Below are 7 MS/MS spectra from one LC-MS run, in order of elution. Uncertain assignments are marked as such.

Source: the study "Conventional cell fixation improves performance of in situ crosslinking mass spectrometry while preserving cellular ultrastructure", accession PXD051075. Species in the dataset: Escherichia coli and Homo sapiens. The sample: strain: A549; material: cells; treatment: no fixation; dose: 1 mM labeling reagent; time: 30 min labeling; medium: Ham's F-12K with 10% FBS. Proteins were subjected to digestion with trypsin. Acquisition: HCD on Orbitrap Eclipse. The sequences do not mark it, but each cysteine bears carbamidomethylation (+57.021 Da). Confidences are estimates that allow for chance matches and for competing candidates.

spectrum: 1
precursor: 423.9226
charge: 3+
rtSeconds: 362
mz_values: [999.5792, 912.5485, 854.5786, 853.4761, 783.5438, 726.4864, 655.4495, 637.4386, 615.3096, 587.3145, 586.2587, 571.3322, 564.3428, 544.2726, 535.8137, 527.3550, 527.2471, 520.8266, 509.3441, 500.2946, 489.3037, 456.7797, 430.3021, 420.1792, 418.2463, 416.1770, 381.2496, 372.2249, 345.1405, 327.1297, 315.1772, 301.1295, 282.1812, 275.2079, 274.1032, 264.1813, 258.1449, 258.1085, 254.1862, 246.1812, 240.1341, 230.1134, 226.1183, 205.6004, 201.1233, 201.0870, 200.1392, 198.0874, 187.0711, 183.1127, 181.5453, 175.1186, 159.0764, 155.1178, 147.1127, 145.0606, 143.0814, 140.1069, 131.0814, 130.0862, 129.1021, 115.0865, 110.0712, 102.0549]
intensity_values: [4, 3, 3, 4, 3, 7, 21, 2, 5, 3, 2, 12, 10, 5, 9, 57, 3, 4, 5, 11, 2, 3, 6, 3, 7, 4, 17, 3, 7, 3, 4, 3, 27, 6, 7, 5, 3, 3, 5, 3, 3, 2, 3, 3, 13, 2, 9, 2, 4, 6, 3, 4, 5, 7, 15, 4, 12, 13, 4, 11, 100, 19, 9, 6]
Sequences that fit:
  KAASGEAKPK[+56.0262]VK, high, 90%
Modified residues: propionylation on K10
Theoretical neutral mass: 1268.7452 Da
Explained intensity: 64%
Source protein: Histone H1.2 (H1-2, P16403)
Residues: 110-121
Matched peaks: 147.1127 = y1, 246.1812 = y2, 430.3021 = y3, 527.3550 = y4, 264.1813 = y4++, 655.4495 = y5, 726.4864 = y6, 912.5485 = y8, 456.7797 = y8++, 999.5792 = y9, 500.2946 = y9++, 535.8137 = y10++, 571.3322 = y11++, 200.1392 = b2, 544.2726 = b6, 615.3096 = b7, 129.1021 = y1-H2O, 130.0862 = y1-NH3, 509.3441 = y4-H2O, 183.1127 = b2-NH3, 527.2471 = b6-NH3, 587.3145 = a7, 418.2463 = p-NH3+++, 230.1134 = int. AAS, 258.1085 = int. GEA, 274.1032 = int. SGE, 345.1405 = int. ASGE, 381.2496 = int. PK[+56.0262]V, 102.0549 = E immonium

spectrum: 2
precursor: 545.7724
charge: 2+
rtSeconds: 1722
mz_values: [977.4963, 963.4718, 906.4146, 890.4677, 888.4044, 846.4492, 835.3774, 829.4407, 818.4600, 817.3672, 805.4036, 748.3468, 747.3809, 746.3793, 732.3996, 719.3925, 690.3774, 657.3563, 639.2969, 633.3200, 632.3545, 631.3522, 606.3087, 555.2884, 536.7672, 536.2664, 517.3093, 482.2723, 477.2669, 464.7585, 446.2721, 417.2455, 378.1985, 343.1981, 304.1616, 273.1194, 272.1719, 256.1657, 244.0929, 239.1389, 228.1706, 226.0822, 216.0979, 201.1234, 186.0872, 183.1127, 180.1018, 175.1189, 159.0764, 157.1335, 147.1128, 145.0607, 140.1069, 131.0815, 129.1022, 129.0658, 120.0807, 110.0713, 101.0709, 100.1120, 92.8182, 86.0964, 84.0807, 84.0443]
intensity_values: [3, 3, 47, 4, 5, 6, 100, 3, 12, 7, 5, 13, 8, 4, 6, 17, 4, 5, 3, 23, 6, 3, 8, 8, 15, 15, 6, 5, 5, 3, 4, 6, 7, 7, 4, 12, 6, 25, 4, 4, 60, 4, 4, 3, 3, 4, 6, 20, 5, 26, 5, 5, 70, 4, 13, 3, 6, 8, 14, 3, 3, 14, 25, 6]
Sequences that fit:
  K[+56.0262]ASDSELER, high, 90%
Modified residues: propionylation on K1
Theoretical neutral mass: 1089.5302 Da
Explained intensity: 53%
Source protein: Plectin (PLEC, Q15149)
Residues: 2037-2045
Matched peaks: 175.1189 = y1, 304.1616 = y2, 417.2455 = y3, 633.3200 = y5, 748.3468 = y6, 835.3774 = y7, 906.4146 = y8, 256.1657 = b2, 343.1981 = b3, 817.3672 = y7-H2O, 888.4044 = y8-H2O, 239.1389 = b2-NH3, 157.1335 = a1, 228.1706 = a2, 536.7672 = p-H2O++, 131.0815 = int. AS-CO, 159.0764 = int. AS, 84.0443 = E-H2O immonium, 86.0964 = L/I immonium

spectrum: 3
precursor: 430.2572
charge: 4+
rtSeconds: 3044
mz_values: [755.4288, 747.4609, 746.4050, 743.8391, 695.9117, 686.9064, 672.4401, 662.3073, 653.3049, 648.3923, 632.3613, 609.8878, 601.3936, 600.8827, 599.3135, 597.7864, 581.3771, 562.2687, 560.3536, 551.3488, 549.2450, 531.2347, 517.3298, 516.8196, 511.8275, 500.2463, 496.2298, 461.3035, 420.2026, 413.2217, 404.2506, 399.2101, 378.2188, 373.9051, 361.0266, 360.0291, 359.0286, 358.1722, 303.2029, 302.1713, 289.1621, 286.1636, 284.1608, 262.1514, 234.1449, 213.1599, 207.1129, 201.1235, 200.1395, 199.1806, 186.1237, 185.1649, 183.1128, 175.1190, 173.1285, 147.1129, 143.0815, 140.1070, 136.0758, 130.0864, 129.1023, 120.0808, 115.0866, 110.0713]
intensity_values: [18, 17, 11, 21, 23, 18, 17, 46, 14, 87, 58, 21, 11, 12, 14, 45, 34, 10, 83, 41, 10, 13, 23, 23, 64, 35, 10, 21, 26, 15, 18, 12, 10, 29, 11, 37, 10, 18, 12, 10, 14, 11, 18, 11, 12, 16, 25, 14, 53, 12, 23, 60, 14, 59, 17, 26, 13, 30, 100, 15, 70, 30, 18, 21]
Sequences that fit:
  AAGKGDVPTK[+56.0262]RPPVLR, high, 90%
Modified residues: propionylation on K10
Theoretical neutral mass: 1716.9999 Da
Explained intensity: 30%
Source protein: Large ribosomal subunit protein eL8 (RPL7A, P62424)
Residues: 122-137
Matched peaks: 175.1190 = y1, 581.3771 = y5, 461.3035 = y7++, 511.8275 = y8++, 560.3536 = y9++, 373.9051 = y9+++, 609.8878 = y10++, 695.9117 = y12++, 143.0815 = b2, 500.2463 = b6, 599.3135 = b7, 399.2101 = b9++, 551.3488 = y9-H2O++, 600.8827 = y10-H2O++, 686.9064 = y12-H2O++, 115.0866 = a2, 358.1722 = int. GKGD

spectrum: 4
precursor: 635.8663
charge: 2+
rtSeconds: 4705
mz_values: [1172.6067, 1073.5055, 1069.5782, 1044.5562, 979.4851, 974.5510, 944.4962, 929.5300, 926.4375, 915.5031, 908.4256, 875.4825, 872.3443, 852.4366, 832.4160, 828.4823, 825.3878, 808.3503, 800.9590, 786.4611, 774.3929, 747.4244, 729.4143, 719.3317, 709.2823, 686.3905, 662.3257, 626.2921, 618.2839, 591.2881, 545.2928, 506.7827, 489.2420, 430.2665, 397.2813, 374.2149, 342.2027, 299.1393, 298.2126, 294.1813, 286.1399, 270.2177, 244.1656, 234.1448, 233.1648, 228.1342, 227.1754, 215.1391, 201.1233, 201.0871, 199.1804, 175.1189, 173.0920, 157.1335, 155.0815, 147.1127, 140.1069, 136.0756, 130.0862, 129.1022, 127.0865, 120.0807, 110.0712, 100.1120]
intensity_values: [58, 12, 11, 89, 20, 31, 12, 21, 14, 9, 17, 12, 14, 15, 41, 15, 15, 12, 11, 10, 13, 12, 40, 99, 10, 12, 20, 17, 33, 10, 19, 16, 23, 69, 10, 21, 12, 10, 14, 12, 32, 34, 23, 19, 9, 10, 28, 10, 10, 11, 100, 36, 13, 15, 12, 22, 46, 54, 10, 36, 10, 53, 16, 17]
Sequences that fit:
  LIDTVK[+56.0262]DPVSK, high, 90%
Modified residues: propionylation on K6
Theoretical neutral mass: 1269.7180 Da
Explained intensity: 31%
Source protein: Casein kinase II subunit alpha' (CSNK2A2, P19784)
Residues: 98-108
Matched peaks: 147.1127 = y1, 234.1448 = y2, 430.2665 = y4, 545.2928 = y5, 729.4143 = y6, 828.4823 = y7, 929.5300 = y8, 1044.5562 = y9, 227.1754 = b2, 342.2027 = b3, 129.1022 = y1-H2O, 130.0862 = y1-NH3, 199.1804 = a2

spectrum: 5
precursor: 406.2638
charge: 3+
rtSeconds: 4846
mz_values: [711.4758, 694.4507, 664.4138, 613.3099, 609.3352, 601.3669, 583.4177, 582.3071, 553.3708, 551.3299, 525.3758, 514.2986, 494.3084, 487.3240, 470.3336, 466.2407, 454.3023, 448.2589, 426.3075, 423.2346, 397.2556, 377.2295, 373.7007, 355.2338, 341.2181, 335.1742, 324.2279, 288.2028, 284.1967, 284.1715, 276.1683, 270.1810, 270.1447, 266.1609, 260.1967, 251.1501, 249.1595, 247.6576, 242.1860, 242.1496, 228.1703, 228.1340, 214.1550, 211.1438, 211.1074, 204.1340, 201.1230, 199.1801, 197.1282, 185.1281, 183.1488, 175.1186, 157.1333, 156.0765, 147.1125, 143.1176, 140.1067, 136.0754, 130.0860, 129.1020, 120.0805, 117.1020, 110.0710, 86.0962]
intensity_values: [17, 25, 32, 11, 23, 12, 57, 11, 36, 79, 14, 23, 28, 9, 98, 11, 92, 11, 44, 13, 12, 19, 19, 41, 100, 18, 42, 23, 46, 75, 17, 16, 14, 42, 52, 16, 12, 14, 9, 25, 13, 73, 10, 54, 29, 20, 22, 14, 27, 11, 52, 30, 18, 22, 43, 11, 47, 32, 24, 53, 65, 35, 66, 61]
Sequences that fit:
  VK[+56.0262]GLVLGPIHK, very low, 25%
  something unlisted, moderate, 75%
Matched peaks: 147.1125 = y1, 284.1715 = y2, 397.2556 = y3, 494.3084 = y4, 247.6576 = y4++, 551.3299 = y5, 276.1683 = y5++, 664.4138 = y6, 284.1967 = b2, 341.2181 = b3, 454.3023 = b4, 553.3708 = b5, 129.1020 = y1-H2O, 130.0860 = y1-NH3, 266.1609 = y2-H2O, 426.3075 = a4, 525.3758 = a5, 270.1810 = int. GLV, 355.2338 = int. K[+56.0262]GL, 86.0962 = L/I immonium, 110.0710 = H immonium

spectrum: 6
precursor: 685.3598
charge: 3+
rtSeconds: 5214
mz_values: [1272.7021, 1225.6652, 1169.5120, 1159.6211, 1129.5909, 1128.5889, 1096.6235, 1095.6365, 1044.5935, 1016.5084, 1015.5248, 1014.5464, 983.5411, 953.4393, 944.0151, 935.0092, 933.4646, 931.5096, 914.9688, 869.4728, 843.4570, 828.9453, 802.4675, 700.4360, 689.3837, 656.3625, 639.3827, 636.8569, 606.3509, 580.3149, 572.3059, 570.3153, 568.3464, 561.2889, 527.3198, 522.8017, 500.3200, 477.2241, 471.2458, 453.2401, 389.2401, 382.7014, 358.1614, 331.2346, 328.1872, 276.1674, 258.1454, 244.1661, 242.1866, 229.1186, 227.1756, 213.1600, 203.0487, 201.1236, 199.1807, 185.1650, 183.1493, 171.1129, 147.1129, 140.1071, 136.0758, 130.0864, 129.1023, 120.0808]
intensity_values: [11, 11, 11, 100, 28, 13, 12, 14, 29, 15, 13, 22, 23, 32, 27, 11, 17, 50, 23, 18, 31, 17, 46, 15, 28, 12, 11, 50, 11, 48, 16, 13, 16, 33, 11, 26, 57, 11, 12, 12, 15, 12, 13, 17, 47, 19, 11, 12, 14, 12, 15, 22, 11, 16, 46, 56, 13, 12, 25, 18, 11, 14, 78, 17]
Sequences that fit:
  HDMNK[+56.0262]VLDLELKGDIEK with an M+1 precursor, high, 90%
Modified residues: propionylation on K5
Theoretical neutral mass: 2052.0561 Da
Explained intensity: 43%
Source protein: Annexin A1 (ANXA1, P04083)
Residues: 246-262
Matched peaks: 147.1129 = y1, 389.2401 = y3, 561.2889 = y5, 689.3837 = y6, 802.4675 = y7, 931.5096 = y8, 1044.5935 = y9, 522.8017 = y9++, 1159.6211 = y10, 580.3149 = y10++, 1272.7021 = y11, 636.8569 = y11++, 129.1023 = y1-H2O, 130.0864 = y1-NH3, 258.1454 = y2-H2O, 328.1872 = int. VLD, 358.1614 = int. DLE, 471.2458 = int. LDLE

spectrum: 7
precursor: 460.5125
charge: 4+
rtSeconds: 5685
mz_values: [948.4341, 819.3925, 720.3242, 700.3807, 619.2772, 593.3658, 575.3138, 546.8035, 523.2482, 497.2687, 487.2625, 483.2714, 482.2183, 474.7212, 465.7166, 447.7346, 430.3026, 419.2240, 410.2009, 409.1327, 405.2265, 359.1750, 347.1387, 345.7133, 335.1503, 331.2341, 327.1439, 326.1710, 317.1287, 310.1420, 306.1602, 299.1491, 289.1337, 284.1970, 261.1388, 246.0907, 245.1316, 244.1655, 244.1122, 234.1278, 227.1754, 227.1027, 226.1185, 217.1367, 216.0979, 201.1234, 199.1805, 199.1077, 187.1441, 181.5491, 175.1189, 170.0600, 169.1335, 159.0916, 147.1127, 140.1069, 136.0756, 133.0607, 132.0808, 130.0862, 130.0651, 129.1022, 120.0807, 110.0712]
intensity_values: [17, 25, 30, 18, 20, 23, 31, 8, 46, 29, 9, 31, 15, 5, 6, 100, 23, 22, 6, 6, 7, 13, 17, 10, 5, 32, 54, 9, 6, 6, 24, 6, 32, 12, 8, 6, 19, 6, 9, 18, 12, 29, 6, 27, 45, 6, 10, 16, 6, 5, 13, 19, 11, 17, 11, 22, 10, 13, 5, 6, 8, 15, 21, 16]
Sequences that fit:
  IRIDAMHGVVGPYVK[+56.0262]K, high, 90%
Modified residues: propionylation on K15
Theoretical neutral mass: 1838.0237 Da
Explained intensity: 32%
Source protein: Phosphoglucomutase-1 (PGM1, P36871)
Residues: 220-235
Matched peaks: 147.1127 = y1, 331.2341 = y2, 430.3026 = y3, 593.3658 = y4, 345.7133 = y5++, 700.3807 = b6, 419.2240 = b7++, 447.7346 = b8++, 497.2687 = b9++, 546.8035 = b10++, 575.3138 = b11++, 129.1022 = y1-H2O, 130.0862 = y1-NH3, 110.0712 = H immonium, 136.0756 = Y immonium